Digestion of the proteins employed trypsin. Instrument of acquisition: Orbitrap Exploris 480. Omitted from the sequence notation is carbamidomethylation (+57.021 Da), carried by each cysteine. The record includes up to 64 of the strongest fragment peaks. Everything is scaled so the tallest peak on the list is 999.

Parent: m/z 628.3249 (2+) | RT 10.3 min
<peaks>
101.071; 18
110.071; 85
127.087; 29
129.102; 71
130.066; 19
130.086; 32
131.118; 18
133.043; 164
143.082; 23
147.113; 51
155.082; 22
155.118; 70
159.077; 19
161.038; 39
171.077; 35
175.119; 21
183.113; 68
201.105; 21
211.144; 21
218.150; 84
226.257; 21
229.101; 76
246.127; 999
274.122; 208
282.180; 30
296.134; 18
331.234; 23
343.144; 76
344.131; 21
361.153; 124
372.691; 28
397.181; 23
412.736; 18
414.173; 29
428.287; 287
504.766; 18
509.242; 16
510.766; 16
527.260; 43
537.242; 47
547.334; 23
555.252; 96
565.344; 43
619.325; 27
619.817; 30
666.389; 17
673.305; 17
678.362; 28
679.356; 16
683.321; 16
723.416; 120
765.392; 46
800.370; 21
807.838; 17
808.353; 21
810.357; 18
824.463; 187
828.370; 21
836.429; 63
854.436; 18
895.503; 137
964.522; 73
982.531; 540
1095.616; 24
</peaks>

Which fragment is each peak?
147.11,y1
218.15,y2
331.23,y3
428.29,y4
565.34,y5
666.39,y6
723.42,y7
824.46,y8
412.74,y8^2
895.50,y9
982.53,y10
1095.62,y11
274.12,b2
361.15,b3
828.37,b8
129.10,y1-H2O
130.09,y1-NH3
964.52,y10-H2O
343.14,b3-H2O
673.31,b7-H2O
810.36,b8-H2O
133.04,a1
246.13,a2
800.37,a8
619.33,parent-H2O^2
619.82,parent-NH3^2
159.08,int(SA)
211.14,int(PL)
282.18,int(PLA)
296.13,int(GTH)
397.18,int(TGTH)
110.07,imm H

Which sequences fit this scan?
CLSATGTHPLAK, 99%

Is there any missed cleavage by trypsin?
None.

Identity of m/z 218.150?
m/z 218.150 is identified as y2, representing the last 2 residues (AK), charge 1+.